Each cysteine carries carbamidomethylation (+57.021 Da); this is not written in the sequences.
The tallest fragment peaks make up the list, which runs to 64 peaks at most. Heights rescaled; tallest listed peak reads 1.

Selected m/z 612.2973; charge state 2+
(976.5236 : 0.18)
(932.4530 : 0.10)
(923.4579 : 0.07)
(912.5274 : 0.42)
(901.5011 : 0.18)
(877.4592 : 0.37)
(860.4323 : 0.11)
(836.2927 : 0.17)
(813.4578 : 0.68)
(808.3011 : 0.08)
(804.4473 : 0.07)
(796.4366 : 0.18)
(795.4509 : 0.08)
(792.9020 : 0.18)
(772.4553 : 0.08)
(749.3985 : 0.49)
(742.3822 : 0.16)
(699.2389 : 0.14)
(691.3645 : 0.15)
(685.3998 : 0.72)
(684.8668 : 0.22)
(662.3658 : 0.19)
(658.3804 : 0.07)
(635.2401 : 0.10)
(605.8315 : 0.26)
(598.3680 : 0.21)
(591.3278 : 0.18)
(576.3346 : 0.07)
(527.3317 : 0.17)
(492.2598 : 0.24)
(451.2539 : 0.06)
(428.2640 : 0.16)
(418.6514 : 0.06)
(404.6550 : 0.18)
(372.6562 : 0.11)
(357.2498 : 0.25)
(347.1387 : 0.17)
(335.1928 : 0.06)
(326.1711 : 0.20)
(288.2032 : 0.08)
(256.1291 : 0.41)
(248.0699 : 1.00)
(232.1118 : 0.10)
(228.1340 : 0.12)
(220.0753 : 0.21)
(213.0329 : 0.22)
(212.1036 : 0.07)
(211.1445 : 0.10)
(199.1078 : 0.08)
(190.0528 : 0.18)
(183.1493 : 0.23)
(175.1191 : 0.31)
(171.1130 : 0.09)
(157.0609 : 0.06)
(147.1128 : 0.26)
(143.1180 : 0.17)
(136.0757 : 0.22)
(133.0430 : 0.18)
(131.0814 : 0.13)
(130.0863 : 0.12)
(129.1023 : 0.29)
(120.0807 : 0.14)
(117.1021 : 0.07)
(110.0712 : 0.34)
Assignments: y1 175.1191, y2 288.2032, y4 492.2598, y5 591.3278, y6 662.3658, y7 749.3985, y8 877.4592, y9 976.5236, b2 248.0699, b3 347.1387, y4-CH4SO 428.2640, y5-CH4SO 527.3317, y6-CH4SO 598.3680, y7-CH4SO 685.3998, y8-CH4SO 813.4578, y8-NH3 860.4323, y9-CH4SO 912.5274, a2 220.0753, int. AVG 228.1340, immonium C(cam) 133.0430
Sequences that fit:
1) SCVQSAVGM[Oxidation]LR, probability 0.99
Molecular formula: C48H86N16O17S2; Calculated mass: 1222.5798 Da; Precursor mass error: +0.2 ppm; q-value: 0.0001; Source protein: E3 ubiquitin-protein ligase RNF213 (RNF213, Q63HN8); Stretches of unproven order: S1-C2, G8-M9

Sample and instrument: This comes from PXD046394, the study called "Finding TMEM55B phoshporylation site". Sample organism: Homo sapiens. Sample details: strain: U2OS; material: cells; genotype: TMEM55B wild type-GFP expression (adenovirus); extract: GFP pull-down, gel band, chymotrypsin digest. Precursors were fragmented using HCD; instrument: Orbitrap Fusion Lumos.